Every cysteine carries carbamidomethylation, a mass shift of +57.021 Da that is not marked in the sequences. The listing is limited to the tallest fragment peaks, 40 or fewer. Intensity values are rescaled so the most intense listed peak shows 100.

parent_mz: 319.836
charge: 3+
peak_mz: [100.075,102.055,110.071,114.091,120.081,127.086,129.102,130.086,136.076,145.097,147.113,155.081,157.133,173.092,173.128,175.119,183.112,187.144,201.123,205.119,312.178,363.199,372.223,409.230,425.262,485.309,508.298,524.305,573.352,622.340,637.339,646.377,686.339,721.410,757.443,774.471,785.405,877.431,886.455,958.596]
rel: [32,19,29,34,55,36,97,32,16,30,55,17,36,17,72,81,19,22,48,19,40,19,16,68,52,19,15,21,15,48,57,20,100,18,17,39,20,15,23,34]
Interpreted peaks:
110.071,imm. H
145.097,a2
155.081,b2-H2O
173.092,b2
175.119,y1
312.178,y2
425.262,y3
508.298,y4-CH4SO
622.340,y5-CH4SO
686.339,y5
721.410,y6-CH4SO
785.405,y6
886.455,y7
Putative peptide: ATVNM(+15.99)LHR
Assignment confidence: very high, 99%
Modified residues: oxidation on M5 | Monoisotopic mass: 956.4862 Da | Matched intensity: 35% | Order taken from the database: N4-M5

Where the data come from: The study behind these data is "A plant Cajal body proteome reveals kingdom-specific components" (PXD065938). The origin of the sample is Nicotiana benthamiana. Conditions of this sample: material: leaf nuclear fractions and isolated Cajal bodies; extract: fluorescence-activated sorted nuclei and particles, crosslink reversed; method: label-free, Orbitrap Exploris 480, top20 HCD; pooled peak list. Protein cleavage by trypsin. Fragment m/z values are singly charged equivalents where a charge could be assigned, and as recorded otherwise.